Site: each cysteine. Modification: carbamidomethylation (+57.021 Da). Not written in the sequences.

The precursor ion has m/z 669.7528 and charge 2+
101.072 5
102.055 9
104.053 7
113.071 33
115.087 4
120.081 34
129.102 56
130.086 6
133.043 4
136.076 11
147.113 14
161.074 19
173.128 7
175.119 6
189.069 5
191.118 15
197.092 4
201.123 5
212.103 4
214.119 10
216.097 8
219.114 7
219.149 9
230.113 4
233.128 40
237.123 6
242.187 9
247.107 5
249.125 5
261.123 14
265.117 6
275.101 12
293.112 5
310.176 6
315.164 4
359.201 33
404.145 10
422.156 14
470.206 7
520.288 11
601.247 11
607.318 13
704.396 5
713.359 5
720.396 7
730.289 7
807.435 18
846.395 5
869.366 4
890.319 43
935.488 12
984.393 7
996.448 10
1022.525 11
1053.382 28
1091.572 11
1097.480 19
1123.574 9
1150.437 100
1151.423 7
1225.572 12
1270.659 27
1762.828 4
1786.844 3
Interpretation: GMPYCEMCYK
Certainty: 99%
Modifications: only the fixed ones; Elemental formula: C56H83N13O17S4; Mass error: -0.2 ppm; Explained intensity: 39%; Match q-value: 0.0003; Precursor neutral mass: 1337.491 Da
Identified fragments:
m/z 147.113: y1
m/z 310.176: y2
m/z 470.206: y3
m/z 601.247: y4
m/z 730.289: y5
m/z 890.319: y6
m/z 1053.382: y7
m/z 1150.437: y8
m/z 189.069: b2
m/z 129.102: y1-H2O
m/z 130.086: y1-NH3
m/z 161.074: a2
m/z 102.055: imm. E
m/z 104.053: imm. M
m/z 133.043: imm. C(cam)
m/z 136.076: imm. Y

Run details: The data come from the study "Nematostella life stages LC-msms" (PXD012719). Species: Nematostella vectensis. The digestion used trypsin. Note that the instrument was Q Exactive. Fragments with a clear isotope pattern were recalculated as singly charged ions.